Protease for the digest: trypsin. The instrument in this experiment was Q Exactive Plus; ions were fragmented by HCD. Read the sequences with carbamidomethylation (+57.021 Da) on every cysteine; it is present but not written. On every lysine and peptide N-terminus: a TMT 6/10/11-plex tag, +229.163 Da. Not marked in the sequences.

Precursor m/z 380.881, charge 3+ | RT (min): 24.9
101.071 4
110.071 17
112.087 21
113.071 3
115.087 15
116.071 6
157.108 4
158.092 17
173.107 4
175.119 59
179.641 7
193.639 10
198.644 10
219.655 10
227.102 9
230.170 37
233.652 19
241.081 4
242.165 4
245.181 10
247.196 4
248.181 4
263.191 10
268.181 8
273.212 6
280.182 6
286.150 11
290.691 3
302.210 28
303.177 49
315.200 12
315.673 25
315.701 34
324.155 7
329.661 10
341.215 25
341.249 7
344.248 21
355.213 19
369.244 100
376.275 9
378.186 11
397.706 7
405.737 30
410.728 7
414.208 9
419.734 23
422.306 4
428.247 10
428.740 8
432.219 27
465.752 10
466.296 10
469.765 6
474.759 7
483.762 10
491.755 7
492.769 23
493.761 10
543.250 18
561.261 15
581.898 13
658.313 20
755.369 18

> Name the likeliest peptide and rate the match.
1. RPPEEQR (confidence 99%)

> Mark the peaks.
y1+: 175.119
y2+: 303.177
y3+: 432.219
y4+: 561.261
y5+: 658.313
y5++: 329.661
y6+: 755.369
y6++: 378.186
b1++: 193.639
b2++: 242.165
b3++: 290.691
b4++: 355.213
b5++: 419.734
b6++: 483.762
y1-H2O+: 157.108
y1-NH3+: 158.092
y2-NH3+: 286.150
y3-H2O+: 414.208
y4-H2O+: 543.250
b2-NH3+: 466.296
b2-NH3++: 233.652
b5-H2O++: 410.728
b6-H2O++: 474.759
internal PPE: 324.155
Q immonium: 101.071
R-NH3 immonium: 112.087
intact tag: 230.170

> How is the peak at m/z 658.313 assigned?
Peak at m/z 658.313, assigned y5+: the last 5 residues (PEEQR), charge 1+.

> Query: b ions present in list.
b1, b2, b3, b4, b5 and b6.